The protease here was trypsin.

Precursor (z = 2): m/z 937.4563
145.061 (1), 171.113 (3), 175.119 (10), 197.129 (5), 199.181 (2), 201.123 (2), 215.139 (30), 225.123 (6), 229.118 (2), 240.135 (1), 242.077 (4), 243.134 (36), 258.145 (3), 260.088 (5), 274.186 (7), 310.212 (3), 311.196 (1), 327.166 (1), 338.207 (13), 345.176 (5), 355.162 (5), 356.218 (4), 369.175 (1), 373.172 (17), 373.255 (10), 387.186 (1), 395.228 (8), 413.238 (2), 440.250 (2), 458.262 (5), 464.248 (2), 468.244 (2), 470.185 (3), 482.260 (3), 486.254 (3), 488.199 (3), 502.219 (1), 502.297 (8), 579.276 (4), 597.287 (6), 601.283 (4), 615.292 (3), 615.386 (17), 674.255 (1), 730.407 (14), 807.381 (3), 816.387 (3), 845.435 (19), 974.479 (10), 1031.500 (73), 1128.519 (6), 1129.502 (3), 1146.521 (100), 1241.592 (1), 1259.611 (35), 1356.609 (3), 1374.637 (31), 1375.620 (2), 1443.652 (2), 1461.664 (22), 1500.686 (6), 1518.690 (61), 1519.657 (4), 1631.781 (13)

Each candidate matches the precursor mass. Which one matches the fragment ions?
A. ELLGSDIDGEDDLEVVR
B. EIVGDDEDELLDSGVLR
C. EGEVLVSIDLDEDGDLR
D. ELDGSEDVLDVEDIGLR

Choice A (ELLGSDIDGEDDLEVVR).

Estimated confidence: 99%
Peaks accounted for: [(145.061, "GS internal"), (171.113, "LG internal"), (175.119, "y1"), (201.123, "DI-CO internal"), (215.139, "a2"), (225.123, "b2-H2O"), (229.118, "DI internal"), (240.135, "LGS-H2O internal"), (242.077, "GSD-H2O internal"), (243.134, "b2"), (258.145, "LGS internal"), (260.088, "GSD internal"), (274.186, "y2"), (338.207, "b3-H2O"), (356.218, "b3"), (373.172, "LGSD internal"), (373.255, "y3"), (395.228, "b4-H2O"), (413.238, "b4"), (482.260, "b5-H2O"), (502.297, "y4"), (597.287, "b6-H2O"), (615.292, "b6"), (615.386, "y5"), (730.407, "y6"), (807.381, "y15-H2O^2"), (816.387, "y15^2"), (845.435, "y7"), (974.479, "y8"), (1031.500, "y9"), (1128.519, "y10-H2O"), (1129.502, "y10-NH3"), (1146.521, "y10"), (1241.592, "y11-H2O"), (1259.611, "y11"), (1356.609, "y12-H2O"), (1374.637, "y12"), (1443.652, "y13-H2O"), (1461.664, "y13"), (1500.686, "y14-H2O"), (1518.690, "y14"), (1631.781, "y15")]